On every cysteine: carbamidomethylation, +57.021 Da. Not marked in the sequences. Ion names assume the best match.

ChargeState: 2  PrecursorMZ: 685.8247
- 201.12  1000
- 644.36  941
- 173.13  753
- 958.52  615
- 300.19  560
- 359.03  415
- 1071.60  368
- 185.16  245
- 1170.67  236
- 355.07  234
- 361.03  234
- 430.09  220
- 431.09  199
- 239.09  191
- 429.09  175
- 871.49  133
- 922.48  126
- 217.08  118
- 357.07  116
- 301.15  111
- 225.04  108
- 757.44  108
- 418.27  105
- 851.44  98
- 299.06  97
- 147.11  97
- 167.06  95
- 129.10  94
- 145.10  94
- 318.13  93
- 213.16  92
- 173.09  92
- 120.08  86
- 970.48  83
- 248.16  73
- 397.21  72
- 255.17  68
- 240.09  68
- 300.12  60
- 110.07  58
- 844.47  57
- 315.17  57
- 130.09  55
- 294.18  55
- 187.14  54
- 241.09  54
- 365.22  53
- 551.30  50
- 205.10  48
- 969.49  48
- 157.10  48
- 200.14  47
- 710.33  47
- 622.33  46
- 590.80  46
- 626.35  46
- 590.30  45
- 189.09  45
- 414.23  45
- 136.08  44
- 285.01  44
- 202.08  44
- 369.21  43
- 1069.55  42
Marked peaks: 147.11 y1 +K, 294.18 y2 +F, 365.22 y3 +A, 551.30 y4 +W, 622.33 y5 +A, 851.44 y7 +TQ, 922.48 y8 +A, 217.08 b2 +TD, 318.13 b3 +T, 129.10 y1-H2O, 130.09 y1-NH3, 300.12 b3-H2O, 189.09 a2, 120.08 immonium F
Proposed peptides:
  TDTMATQAWAFK (confidence 0.90)
Formula: C61H91N15O19S
Theoretical neutral mass: 1369.6336 Da
Precursor mass error: +0.9 ppm
Explained intensity: 11%
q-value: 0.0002
From protein: Synaptobrevin homolog YKT6 (A0A0F7SUB4)
Observed mass: 1369.635 Da
Stretches of unproven order: T1-D2, T6-Q7
Likely interfering peptide: TVVISNIPEGLTK, charge 2, m/z 685.90; its peaks: 201.12 b2, 248.16 y2, 300.19 b3, 418.27 y4, 644.36 y6, 757.44 y7, 871.49 y8, 958.52 y9, 1071.60 y10, 1170.67 y11

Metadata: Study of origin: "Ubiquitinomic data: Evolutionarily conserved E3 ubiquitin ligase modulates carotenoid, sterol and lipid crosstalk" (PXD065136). Species of origin: Phaffia rhodozyma. Experimental condition: strain: CBS 6938; material: cells; time: 12 h culture; extract: K-ε-GG ubiquitin remnant peptide enrichment. Cleaved with trypsin. Fragment spectra were generated by HCD and measured on Q Exactive HF-X.